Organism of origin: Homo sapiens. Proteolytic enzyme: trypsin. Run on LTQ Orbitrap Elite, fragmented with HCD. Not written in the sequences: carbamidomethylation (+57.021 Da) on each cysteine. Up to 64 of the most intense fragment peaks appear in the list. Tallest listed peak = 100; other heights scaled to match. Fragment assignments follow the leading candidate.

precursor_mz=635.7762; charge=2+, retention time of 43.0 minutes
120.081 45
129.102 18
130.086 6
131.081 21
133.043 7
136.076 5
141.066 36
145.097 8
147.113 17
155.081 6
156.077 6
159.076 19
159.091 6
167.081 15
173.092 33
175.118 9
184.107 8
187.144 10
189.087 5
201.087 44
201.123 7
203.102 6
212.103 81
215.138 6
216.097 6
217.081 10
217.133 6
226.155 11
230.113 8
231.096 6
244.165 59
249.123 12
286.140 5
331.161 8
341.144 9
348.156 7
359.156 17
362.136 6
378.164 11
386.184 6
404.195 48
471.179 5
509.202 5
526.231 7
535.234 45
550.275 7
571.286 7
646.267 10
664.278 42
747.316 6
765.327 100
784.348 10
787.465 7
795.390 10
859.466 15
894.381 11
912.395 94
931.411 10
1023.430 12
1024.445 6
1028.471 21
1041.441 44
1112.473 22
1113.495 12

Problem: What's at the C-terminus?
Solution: That is lysine (K).

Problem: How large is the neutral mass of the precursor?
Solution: 1269.538 Da, obtained as 2 × (m/z − 1.00728).

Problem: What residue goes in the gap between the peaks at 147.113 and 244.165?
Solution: The residue mass of proline (P) is 97.053, which matches the gap of 97.052.

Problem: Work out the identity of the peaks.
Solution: 147.11 y1, 244.17 y2, 404.20 y3, 535.23 y4, 664.28 y5, 765.33 y6, 912.40 y7, 1041.44 y8, 1112.47 y9, 159.08 b2, 230.11 b3, 359.16 b4, 129.10 y1-H2O, 130.09 y1-NH3, 226.16 y2-H2O, 386.18 y3-H2O, 646.27 y5-H2O, 747.32 y6-H2O, 894.38 y7-H2O, 1023.43 y8-H2O, 141.07 b2-H2O, 212.10 b3-H2O, 341.14 b4-H2O, 131.08 a2, 331.16 a4, 145.10 int. TA-CO, 155.08 int. TA-H2O, 173.09 int. TA, 201.09 int. AE, 203.10 int. TE-CO, 231.10 int. TE, 249.12 int. FT, 348.16 int. AEF, 362.14 int. TEM, 378.16 int. EFT, 120.08 immonium F, 133.04 immonium C(cam)

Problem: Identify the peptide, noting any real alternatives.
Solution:
1. GTAEFTEMCPK [99%]

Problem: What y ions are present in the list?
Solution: y1, y2, y3, y4, y5, y6, y7, y8 and y9.

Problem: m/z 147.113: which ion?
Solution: mz=147.113; ion=y1; description=the last residue (K), charge 1+

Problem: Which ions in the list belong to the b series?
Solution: b2, b3 and b4.

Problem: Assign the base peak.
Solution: The annotation at m/z 765.327 is y6, which stands for the last 6 residues (TEMCPK), charge 1+.